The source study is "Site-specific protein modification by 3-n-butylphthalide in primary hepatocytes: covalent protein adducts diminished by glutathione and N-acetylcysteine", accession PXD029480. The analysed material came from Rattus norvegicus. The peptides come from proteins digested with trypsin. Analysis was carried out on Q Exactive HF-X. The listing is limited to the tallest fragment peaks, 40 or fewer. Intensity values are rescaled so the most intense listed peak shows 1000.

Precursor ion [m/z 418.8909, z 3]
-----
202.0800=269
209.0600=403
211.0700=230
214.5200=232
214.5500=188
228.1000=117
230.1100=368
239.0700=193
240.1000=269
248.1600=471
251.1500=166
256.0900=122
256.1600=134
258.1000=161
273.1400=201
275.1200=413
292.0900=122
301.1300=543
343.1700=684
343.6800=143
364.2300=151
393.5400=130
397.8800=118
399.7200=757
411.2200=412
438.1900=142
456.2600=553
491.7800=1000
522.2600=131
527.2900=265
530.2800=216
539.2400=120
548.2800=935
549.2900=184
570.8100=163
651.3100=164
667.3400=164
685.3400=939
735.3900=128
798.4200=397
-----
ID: NSAALIHHYTK
Confidence: 99%
PTMs: none
Monoisotopic mass: 1253.6517 Da
Precursor error: -0.6 ppm
Intensity explained: 67%
Bonds covered: 9 of 10
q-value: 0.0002
Peak identities:
b2	202.08
y2	248.16
IH internal	251.15
b3-NH3	256.09
HY internal	301.13
y5++	343.17
LIH internal	364.23
y6++	399.72
y3	411.22
HHY internal	438.19
y7++	456.26
y8++	491.78
y9++	527.29
y4-H2O	530.28
y4	548.28
y10++	570.81
y5-H2O	667.34
y5	685.34
y6	798.42